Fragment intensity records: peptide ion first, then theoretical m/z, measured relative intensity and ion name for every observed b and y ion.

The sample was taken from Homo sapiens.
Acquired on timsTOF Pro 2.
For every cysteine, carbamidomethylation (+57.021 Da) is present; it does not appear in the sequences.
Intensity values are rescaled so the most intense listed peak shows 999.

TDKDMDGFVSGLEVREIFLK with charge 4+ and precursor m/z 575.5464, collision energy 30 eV
260.197 588 y2
382.150 999 b7^2+
407.265 816 y3
460.204 664 b4
517.306 696 y8^2+
520.349 468 y4
573.848 828 y9^2+
602.358 885 y10^2+
645.874 854 y11^2+
695.409 708 y12^2+
706.271 480 b6
763.293 809 b7
768.943 569 y13^2+
910.361 626 b8
920.487 721 y16^2+

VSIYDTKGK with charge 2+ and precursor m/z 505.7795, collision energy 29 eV
332.229 599 y3
433.277 424 y4
548.304 487 y5
578.282 570 b5
679.330 195 b6
711.367 867 y6
824.451 999 y7
864.446 278 b8
911.483 595 y8

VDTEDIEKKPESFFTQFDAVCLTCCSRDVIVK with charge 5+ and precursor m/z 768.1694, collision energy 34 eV
246.181 124 y2
316.150 161 b3
359.265 110 y3
458.334 107 y4
529.772 66 b9^2+
560.220 168 b5
568.781 180 y9^2+
573.361 128 y5
578.298 132 b10^2+
619.305 216 y10^2+
673.304 139 b6
675.847 257 y11^2+
686.336 161 b12^2+
755.862 999 y12^2+
759.870 132 b13^2+
802.346 88 b7
805.397 167 y13^2+
833.404 177 b14^2+
840.915 303 y14^2+
883.928 239 b15^2+
898.429 108 y15^2+
930.441 148 b8
947.957 335 b16^2+
971.963 143 y16^2+
976.524 51 y8
1021.491 62 b17^2+
1035.992 150 y17^2+
1058.536 61 b9
1079.005 139 b18^2+
1114.523 111 b19^2+
1164.057 95 b20^2+
1237.603 61 y10
1244.073 81 b21^2+
1350.687 40 y11
1518.732 81 b13
1554.685 79 b26^2+
1632.736 41 b27^2+

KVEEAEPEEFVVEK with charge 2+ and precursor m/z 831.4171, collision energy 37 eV
276.155 387 y2
375.224 999 y3
474.292 464 y4
486.256 522 b4
557.293 683 b5
621.361 574 y5
686.336 921 b6
783.388 367 b7
912.431 271 b8
976.499 516 y8
1041.474 348 b9
1105.541 735 y9
1176.578 264 y10
1188.542 284 b10
1287.610 380 b11
1305.621 226 y11
1386.679 735 b12
1434.663 522 y12

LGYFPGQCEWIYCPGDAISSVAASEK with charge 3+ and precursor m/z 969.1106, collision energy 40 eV
334.176 506 b3
363.187 467 y3
434.225 537 y4
481.245 515 b4
505.262 393 y5
539.275 454 y11^2+
578.297 358 b5
604.330 122 y6
616.312 999 y13^2+
691.362 253 y7
696.327 497 y14^2+
763.377 406 b7
777.859 467 y15^2+
778.394 846 y8
891.478 275 y9
923.408 231 b8
927.441 493 y17^2+
962.515 262 y10
1052.451 240 b9
1071.977 48 y19^2+
1077.542 227 y11
1134.564 240 y12
1136.006 301 y20^2+
1164.517 262 y21^2+
1213.044 489 y22^2+
1231.616 428 y13
1238.530 236 b10
1351.614 358 b11
1391.647 131 y14
1514.677 96 b12
1554.710 301 y15
1674.708 196 b13

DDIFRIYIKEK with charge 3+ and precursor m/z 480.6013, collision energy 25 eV
517.334 978 y4
548.829 708 y8^2+
605.371 999 y9^2+
647.315 269 b5
662.885 971 y10^2+
680.398 900 y5
760.399 737 b6
1036.546 645 b8

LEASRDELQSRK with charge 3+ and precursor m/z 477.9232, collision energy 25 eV
401.203 623 b4
518.305 520 y4
559.799 598 y9^2+
595.318 386 y10^2+
631.389 237 y5
659.839 999 y11^2+
801.374 402 b7
875.458 448 y7